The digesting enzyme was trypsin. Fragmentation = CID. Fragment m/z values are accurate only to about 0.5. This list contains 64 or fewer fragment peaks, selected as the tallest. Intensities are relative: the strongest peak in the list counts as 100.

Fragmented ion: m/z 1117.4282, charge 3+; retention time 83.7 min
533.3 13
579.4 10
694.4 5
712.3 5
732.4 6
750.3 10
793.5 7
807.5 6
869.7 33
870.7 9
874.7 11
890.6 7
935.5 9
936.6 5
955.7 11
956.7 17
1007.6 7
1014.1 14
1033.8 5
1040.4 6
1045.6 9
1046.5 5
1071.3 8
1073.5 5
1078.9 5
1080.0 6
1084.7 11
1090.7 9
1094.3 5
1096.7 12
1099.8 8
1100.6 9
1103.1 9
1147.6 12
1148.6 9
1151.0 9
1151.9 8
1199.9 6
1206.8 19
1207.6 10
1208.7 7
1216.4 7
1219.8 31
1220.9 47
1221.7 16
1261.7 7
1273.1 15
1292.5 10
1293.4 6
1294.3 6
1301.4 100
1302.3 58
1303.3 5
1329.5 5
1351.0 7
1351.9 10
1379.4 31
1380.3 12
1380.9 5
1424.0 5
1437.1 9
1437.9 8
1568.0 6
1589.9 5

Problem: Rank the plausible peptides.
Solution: DTDM(ox)DGVGDQC(cam)DNC(pam)PLEHNPDQLDSDSDR, good

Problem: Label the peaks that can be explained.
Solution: y5+ 579.4 | y6+ 694.4 | b7-H2O+ 732.4 | b7+ 750.3 | y15++ 869.7 | y8+ 935.5 | y8+ 13C 936.6 | y16++ 956.7 | b18++ or y27+++ 1045.6 | y18++ 1071.3 | y10+ 1147.6 | y10+ 13C 1148.6 | b20++ or y19++ 1151.0 | y11+ 1261.7 | y22++ 1301.4 | y24++ 1379.4 | y27++ 1568.0

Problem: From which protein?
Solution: Thrombospondin-1 (THBS1, P07996), residues 823 to 851.

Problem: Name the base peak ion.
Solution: m/z 1301.4 is identified as y22++, representing the last 22 residues (GDQCDNCPLEHNPDQLDSDSDR), charge 2+.

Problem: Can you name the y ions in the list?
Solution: y5, y6, y8, y10, y11, y15, y16, y18, y22, y24 and y27.

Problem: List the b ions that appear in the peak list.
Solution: b7.